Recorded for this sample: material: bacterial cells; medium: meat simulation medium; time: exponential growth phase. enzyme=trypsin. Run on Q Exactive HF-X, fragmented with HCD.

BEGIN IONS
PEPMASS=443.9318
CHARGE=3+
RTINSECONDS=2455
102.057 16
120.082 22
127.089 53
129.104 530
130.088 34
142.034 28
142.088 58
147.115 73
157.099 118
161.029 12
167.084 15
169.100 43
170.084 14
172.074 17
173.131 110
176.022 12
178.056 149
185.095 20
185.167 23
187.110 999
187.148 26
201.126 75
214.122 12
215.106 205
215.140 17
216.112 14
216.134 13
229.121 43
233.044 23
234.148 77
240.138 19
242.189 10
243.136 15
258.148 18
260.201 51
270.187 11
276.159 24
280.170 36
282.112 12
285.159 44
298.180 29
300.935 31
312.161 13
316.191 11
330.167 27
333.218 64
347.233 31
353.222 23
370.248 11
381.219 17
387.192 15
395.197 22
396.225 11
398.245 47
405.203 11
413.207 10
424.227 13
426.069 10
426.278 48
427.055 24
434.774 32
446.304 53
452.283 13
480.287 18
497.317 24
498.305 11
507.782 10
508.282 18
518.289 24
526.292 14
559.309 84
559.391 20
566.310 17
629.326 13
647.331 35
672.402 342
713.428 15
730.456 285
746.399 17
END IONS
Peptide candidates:
* QKITIVELEEK 90%
PTMs: none; Calculated monoisotopic mass: 1328.7551 Da; Bonds covered: 7 of 10; Observed mass: 1328.774 Da
Annotation: y_1-H2O 129.104, y_1 147.115, b_7-NH3^2 398.245, y_5 647.331, y_1-NH3 130.088, y_2 276.159, y_4 518.289, b_3-NH3 353.222, b_2-H2O^2 120.082, b_2-NH3 240.138, y_2-H2O 258.148, y_6 746.399, E immonium 102.057, y_3-H2O 387.192, y_5-H2O 629.326, b_3 370.248, y_3 405.203